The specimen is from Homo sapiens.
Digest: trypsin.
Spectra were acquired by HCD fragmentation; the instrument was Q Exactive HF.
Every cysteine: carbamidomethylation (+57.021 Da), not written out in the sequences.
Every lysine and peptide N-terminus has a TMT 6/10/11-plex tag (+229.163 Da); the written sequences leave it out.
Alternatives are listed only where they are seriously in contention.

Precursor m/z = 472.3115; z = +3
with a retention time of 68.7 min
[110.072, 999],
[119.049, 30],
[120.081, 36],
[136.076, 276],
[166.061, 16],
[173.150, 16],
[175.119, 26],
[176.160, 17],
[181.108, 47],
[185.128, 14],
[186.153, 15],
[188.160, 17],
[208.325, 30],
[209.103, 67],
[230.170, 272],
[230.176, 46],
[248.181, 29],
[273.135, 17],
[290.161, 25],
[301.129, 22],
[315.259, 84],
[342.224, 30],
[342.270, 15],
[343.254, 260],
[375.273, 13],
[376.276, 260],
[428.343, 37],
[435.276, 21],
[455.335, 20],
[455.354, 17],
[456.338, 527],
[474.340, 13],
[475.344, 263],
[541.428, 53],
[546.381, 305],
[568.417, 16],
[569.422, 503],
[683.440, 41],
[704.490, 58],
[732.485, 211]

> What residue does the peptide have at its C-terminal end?
Residue: lysine (K).

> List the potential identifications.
{"ILLYHAVK": "99%"}

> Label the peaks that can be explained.
Imm-H (110.07), Imm-Y (136.08), internal HA-28 (181.11), internal HA (209.10), cleaved tag (230.17), internal YH-28 (273.14), internal YH (301.13), a1 (315.26), y4^2+ (342.22), b1 (343.25), y1 (376.28), a2 (428.34), b5^2+ (435.28), b2 (456.34), y2 (475.34), a3 (541.43), y3 (546.38), b3 (569.42), y4 (683.44), a4 (704.49), b4 (732.49)